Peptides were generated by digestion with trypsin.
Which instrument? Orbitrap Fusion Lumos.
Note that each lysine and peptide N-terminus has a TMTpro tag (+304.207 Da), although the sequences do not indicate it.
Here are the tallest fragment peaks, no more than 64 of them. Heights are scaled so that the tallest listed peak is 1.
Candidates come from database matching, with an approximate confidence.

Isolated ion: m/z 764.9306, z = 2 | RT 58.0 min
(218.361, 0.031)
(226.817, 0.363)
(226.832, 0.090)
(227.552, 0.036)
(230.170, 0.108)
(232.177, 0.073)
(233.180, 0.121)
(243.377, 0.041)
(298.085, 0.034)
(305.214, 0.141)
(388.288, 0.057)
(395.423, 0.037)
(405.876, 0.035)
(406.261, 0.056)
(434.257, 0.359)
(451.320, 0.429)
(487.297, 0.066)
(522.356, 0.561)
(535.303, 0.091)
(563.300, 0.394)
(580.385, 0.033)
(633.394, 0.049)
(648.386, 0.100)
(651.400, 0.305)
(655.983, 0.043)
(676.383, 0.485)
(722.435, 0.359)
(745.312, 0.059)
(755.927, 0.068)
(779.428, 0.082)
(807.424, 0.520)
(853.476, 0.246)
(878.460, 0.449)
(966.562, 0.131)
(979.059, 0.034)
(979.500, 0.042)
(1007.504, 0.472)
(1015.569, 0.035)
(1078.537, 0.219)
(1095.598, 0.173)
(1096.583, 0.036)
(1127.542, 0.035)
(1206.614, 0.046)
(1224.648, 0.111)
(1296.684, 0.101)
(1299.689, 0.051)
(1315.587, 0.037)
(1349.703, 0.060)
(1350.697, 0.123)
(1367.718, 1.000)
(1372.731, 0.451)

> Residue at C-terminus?
The residue is lysine (K).

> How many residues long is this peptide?
It contains 8 residues.

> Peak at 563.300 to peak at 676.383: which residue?
Gap: 113.083 | Match: leucine or isoleucine (L/I) | Residue mass: 113.084

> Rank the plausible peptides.
#1 EELMAEAK (prob. 99%)

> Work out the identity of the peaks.
ion	m/z
whole tag	305.214
a1	406.261
b1	434.257
y1	451.320
y2	522.356
a2	535.303
b2	563.300
y3-H2O	633.394
a3	648.386
y3	651.400
b3	676.383
y4	722.435
precursor-H2O 2+	755.927
a4	779.428
b4	807.424
y5	853.476
b5	878.460
y6	966.562
b6	1007.504
b7	1078.537
y7	1095.598

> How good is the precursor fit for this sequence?
We calculate m/z 764.9305, so the error is +0.2 ppm.

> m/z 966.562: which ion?
It is y6 at m/z 966.562: the last 6 residues (LMAEAK), charge 1+.

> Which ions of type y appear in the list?
y1, y2, y3, y4, y5, y6 and y7.